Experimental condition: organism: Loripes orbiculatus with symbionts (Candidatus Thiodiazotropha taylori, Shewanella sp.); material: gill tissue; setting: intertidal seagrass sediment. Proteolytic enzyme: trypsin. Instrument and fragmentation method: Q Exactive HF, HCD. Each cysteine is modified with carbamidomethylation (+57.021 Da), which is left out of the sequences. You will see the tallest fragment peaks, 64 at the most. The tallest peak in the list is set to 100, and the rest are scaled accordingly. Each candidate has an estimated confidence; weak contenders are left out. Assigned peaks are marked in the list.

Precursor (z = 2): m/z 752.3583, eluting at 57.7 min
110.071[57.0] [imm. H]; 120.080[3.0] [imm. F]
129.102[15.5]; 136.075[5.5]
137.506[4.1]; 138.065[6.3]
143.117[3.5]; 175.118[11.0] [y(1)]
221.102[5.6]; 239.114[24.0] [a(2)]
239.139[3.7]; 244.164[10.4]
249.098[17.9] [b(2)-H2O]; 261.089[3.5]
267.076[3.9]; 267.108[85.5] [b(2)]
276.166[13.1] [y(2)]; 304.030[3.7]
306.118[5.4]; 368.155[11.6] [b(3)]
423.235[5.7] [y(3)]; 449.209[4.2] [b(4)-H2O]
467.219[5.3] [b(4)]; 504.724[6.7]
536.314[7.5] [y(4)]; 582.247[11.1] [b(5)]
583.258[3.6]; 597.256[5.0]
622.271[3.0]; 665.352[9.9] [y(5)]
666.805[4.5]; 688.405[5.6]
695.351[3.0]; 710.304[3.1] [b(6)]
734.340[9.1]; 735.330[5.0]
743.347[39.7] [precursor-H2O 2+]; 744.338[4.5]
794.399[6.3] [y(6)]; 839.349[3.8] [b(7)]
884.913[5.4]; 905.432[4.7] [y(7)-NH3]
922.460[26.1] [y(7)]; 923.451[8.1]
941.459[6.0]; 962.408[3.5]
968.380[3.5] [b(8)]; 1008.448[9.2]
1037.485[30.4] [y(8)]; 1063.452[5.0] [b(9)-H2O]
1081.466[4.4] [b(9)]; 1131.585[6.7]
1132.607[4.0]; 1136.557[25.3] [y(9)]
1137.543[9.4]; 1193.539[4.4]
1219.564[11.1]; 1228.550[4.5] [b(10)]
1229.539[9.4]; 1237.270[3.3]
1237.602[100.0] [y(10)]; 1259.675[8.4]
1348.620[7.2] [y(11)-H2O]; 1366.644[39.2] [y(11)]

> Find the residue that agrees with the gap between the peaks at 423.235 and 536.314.
The interval measures 113.079 and matches leucine or isoleucine (L/I), residue mass 113.084.

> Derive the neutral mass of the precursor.
1502.702 Da, obtained as 2 × (m/z − 1.00728).

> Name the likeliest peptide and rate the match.
HETVDQEELFTR
Chance of being right: 99%